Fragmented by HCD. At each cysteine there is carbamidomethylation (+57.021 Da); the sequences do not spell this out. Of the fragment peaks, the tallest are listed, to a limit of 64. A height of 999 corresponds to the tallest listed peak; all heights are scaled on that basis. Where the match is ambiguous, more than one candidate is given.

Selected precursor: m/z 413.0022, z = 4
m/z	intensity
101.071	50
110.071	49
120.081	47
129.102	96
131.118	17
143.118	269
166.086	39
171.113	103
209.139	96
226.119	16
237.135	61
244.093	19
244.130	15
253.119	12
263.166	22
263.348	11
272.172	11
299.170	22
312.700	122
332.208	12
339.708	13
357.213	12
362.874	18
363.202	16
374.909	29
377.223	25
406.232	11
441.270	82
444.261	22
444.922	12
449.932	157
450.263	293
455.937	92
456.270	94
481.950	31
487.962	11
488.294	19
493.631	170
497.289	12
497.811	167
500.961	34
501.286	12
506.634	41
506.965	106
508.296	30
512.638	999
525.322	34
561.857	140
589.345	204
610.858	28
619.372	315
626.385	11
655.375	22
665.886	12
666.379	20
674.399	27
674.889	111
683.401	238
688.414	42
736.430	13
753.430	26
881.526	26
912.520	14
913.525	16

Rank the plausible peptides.
LGLQDKIKEVPRPR
Match probability: 0.99

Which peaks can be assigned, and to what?
512.638 y13^3; 619.372 y10^2; 143.118 a2; 683.401 y11^2; 493.631 y12^3; 497.811 y8^2; 561.857 y9^2; 312.700 y5^2; 674.889 y11-NH3^2; 171.113 b2; 456.270 y11^3 M+1; 455.937 y11^3; 441.270 y7^2; 101.071 immonium Q; 525.322 y4; 508.296 y4-NH3; 374.909 y9^3; 610.858 y10-NH3^2; 674.399 y11-H2O^2; 881.526 y7; 753.430 y6; 377.223 y6^2; 263.166 y4^2; 299.170 GLQ internal; 655.375 b6; 244.093 QD internal; 244.130 DK internal; 332.208 y8^3; 357.213 DKI internal; 272.172 y2

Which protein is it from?
NADPH:adrenodoxin oxidoreductase, mitochondrial (FDXR, P22570), residues 260 to 273.